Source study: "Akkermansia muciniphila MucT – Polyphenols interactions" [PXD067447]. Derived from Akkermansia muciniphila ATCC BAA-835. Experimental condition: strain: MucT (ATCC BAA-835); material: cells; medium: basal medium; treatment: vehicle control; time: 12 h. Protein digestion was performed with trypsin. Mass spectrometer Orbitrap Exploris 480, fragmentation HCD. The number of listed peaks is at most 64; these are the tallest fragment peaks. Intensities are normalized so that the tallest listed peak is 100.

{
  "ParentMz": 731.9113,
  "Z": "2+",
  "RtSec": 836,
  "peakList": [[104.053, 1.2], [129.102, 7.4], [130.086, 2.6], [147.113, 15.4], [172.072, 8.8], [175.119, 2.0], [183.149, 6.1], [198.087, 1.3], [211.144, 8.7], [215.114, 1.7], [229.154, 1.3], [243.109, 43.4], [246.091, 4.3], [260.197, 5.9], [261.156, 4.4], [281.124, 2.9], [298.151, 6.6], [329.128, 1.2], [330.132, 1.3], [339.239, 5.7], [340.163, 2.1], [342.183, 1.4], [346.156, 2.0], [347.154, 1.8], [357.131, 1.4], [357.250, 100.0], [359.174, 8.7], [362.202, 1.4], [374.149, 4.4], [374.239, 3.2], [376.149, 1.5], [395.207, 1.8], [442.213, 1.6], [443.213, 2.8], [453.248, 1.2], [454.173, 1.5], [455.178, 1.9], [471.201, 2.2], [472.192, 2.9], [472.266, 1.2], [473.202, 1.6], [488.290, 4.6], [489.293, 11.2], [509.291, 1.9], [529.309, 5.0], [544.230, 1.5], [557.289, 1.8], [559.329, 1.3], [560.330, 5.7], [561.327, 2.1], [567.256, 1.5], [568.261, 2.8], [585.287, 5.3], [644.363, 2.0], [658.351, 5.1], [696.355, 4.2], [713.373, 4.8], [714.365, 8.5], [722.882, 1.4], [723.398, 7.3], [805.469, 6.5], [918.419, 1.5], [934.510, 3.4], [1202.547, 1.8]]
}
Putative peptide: RIAIVHDEPGVTR
How sure: possible, 60%
Labelled peaks:
y1 175.119
y5 529.309
y6 658.351
b7 805.469
b8 934.510
prec-NH3++ 723.398